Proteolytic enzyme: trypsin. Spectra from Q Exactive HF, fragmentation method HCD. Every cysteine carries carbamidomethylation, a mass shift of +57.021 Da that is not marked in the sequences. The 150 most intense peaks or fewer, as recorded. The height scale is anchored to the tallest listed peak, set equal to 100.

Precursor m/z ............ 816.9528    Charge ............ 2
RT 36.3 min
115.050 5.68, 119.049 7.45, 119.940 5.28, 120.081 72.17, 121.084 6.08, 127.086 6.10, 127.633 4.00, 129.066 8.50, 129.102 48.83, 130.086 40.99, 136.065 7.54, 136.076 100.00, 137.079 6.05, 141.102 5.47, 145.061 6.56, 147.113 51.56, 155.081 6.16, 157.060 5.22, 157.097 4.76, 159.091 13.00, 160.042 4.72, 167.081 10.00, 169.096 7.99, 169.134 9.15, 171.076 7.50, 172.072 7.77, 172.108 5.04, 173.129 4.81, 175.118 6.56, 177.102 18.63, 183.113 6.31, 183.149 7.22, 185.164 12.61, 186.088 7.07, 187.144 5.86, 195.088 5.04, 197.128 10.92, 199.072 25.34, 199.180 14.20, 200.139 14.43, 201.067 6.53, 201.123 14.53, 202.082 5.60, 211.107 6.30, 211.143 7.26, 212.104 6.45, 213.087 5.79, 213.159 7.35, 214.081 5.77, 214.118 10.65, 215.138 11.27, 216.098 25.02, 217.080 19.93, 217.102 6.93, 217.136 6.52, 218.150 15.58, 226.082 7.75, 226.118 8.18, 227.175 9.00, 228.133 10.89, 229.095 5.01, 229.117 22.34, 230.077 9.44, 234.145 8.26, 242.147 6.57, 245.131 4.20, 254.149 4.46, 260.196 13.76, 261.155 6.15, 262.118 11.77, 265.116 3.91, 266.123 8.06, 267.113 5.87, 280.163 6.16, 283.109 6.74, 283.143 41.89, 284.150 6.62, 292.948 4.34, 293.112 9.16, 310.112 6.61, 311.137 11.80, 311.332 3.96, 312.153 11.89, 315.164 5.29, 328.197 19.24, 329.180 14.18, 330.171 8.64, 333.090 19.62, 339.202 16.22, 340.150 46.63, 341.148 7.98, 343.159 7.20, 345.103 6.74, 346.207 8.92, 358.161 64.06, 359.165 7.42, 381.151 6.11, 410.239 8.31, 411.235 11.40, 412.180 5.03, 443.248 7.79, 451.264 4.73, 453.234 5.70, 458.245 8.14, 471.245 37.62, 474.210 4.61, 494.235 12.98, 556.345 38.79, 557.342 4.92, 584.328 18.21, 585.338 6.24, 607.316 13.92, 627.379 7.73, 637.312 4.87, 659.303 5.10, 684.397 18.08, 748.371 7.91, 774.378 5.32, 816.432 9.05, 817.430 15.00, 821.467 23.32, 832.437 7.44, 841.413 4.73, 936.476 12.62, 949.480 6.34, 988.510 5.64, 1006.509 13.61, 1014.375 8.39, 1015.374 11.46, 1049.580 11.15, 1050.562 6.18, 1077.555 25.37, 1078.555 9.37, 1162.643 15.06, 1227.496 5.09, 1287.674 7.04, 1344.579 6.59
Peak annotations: 147.113 = y1; 218.150 = y2; 346.207 = y3; 556.345 = y5; 627.379 = y6; 684.397 = y7; 821.467 = y8; 411.235 = y8²⁺; 936.476 = y9; 1049.580 = y10; 1162.643 = y11; 229.117 = b2; 358.161 = b3; 471.245 = b4; 584.328 = b5; 1006.509 = b9; 1077.555 = b10; 1287.674 = b12; 129.102 = y1-H2O; 130.086 = y1-NH3; 200.139 = y2-H2O; 328.197 = y3-H2O; 329.180 = y3-NH3; 211.107 = b2-H2O; 340.150 = b3-H2O; 453.234 = b4-H2O; 988.510 = b9-H2O; 201.123 = a2; 330.171 = a3; 443.248 = a4; 226.118 = internal GAP; 266.123 = internal HGA; 310.112 = internal DHG; 339.202 = internal PIQ; 381.151 = internal DHGA; 410.239 = internal APIQ; 359.165 = b3 iso1; 1078.555 = b10 iso1
Interpretation: [Formyl]-ISEILLDHGAPIQAK
How sure: 0.85
Modifications: formylation on the N-terminus | Molecular formula: C73H121N19O23 | Calculated mass: 1631.8883 Da | Matched intensity: 42% | Cleavages seen: 12 of 14 | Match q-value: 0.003 | Neutral mass: 1631.891 Da